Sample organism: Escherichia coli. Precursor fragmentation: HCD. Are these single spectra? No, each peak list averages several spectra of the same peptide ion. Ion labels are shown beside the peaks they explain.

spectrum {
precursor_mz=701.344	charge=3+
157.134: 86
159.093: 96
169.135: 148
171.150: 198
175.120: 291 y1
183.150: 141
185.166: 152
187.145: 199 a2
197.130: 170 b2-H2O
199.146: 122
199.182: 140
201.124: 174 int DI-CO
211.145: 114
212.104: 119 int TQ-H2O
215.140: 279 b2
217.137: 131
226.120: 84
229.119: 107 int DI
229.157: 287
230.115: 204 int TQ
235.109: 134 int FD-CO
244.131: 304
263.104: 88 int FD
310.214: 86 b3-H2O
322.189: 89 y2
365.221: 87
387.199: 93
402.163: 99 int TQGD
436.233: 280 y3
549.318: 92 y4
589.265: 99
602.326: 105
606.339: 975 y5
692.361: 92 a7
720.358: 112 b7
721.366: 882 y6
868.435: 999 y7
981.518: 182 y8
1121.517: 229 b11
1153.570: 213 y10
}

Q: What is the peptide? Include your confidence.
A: {"LTLGDGYTQGDIFDGINFR": "99%"}

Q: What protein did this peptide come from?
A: Outer membrane usher protein FimD (fimD, P30130), residues 261 to 279.

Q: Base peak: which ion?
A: Peak m/z 868.435 -> y7: the last 7 residues (FDGINFR), charge 1+.